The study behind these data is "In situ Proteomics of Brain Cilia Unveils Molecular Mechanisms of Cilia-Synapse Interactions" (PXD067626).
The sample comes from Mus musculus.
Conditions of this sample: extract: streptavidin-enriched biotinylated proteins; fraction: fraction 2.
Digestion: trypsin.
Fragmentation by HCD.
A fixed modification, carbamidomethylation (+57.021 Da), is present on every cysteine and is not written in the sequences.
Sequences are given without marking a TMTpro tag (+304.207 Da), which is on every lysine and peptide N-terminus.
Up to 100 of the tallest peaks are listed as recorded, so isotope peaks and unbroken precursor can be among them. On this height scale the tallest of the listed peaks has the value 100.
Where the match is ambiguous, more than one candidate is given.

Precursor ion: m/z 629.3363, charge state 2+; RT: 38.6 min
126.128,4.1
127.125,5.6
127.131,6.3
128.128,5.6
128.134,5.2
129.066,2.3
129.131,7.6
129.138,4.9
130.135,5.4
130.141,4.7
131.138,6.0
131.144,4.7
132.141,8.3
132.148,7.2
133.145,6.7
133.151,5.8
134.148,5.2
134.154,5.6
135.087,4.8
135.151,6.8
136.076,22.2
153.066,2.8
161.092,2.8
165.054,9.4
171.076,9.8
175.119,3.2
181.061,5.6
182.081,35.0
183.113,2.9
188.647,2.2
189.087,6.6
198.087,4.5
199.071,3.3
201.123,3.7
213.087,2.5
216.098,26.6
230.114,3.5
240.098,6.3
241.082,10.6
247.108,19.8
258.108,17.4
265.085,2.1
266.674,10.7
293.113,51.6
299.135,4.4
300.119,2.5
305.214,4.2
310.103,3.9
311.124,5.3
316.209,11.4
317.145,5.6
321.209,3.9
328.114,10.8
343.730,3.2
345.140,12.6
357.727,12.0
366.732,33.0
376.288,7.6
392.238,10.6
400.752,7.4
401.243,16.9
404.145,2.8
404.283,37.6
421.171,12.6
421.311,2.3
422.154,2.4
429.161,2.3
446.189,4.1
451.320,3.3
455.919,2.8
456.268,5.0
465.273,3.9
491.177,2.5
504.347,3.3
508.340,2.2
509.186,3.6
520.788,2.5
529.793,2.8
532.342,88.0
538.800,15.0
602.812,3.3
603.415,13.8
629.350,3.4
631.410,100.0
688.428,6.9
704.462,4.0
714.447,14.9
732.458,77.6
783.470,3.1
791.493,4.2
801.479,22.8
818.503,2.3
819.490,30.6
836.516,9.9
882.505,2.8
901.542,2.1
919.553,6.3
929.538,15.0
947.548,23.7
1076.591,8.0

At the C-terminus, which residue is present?
It is tyrosine (Y).

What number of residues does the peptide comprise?
The peptide is 8 residues long.

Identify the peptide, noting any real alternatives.
  VQVTSQEY - very high

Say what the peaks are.
reporter (126.128), reporter (127.125), reporter (127.131), reporter (128.128), reporter (128.134), reporter (129.131), reporter (129.138), reporter (130.135), reporter (130.141), reporter (131.138), reporter (131.144), reporter (132.141), reporter (132.148), reporter (133.145), reporter (133.151), reporter (134.148), reporter (134.154), reporter (135.151), Imm-Y (136.076), int(TS-CO) (161.092), int(TS-H2O) (171.076), y1 (182.081), int(VT-H2O) (183.113), int(TS) (189.087), int(SQ-H2O) (198.087), int(VT) (201.123), int(SQ) (216.098), int(QE-CO) (230.114), int(QE-H2O) (240.098), int(QE) (258.108), y2-H2O (293.113), int(TSQ-H2O) (299.135), intact tag (305.214), y2 (311.124), int(TSQ) (317.145), int(SQE) (345.140), a1 (376.288), b1 (404.283), y3-H2O (421.171), y3-NH3 (422.154), int(TSQE) (446.189), a2 (504.347), y4-NH3 (509.186), b2 (532.342), a3 (603.415), b3 (631.410), a4 (704.462), b4-H2O (714.447), b4 (732.458), a5 (791.493), b5-H2O (801.479), b5 (819.490), a6 (919.553), b6-H2O (929.538), b6 (947.548), b7 (1076.591)

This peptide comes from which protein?
Contactin-1 (Cntn1, P12960), residues 859 to 866.

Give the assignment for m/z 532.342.
It is b2 at m/z 532.342: the first 2 residues (VQ), charge 1+.

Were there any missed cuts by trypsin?
There are none.